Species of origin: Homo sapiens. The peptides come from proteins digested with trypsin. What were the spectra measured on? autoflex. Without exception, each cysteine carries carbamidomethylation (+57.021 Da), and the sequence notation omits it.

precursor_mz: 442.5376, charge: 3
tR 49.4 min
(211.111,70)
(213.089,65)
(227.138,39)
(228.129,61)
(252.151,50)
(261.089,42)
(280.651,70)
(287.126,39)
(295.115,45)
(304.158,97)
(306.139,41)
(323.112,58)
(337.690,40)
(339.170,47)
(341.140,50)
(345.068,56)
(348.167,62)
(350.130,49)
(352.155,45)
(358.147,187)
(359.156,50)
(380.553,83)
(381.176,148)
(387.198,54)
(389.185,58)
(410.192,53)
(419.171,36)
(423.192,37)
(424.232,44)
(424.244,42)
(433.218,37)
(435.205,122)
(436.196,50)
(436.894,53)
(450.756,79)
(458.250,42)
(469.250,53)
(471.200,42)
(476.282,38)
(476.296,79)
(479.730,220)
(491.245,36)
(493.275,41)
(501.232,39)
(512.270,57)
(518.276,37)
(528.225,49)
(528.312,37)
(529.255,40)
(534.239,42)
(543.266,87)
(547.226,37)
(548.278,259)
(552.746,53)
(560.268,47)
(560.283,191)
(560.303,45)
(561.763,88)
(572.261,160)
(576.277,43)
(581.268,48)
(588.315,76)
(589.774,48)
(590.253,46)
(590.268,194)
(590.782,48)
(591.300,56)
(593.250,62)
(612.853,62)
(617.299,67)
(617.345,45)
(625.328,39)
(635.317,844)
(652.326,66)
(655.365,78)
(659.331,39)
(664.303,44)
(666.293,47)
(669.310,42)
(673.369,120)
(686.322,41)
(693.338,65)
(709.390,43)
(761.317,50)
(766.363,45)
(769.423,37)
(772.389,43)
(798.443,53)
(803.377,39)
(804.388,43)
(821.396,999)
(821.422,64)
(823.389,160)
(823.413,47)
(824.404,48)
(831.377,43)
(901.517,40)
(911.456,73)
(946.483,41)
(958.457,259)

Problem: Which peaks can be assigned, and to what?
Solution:
y2 +ER	304.16
y3 +M	435.21
y4 +L	548.28
y5 +S	635.32
y6 +W	821.40
y7 +H	958.46
y7(2+)	479.73
y9(2+) +GY	589.77
y5-18	617.30
y6-18	803.38
y8-17(2+)	552.75
y9-17(2+)	581.27
internal GYH	358.15

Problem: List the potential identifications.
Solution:
1. FGYHWSLMER [0.99]

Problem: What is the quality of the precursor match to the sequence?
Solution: Calculated m/z 442.5414 implies an error of -8.5 ppm.

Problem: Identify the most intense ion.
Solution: The annotation at m/z 821.396 is y6, which stands for the last 6 residues (WSLMER), charge 1+.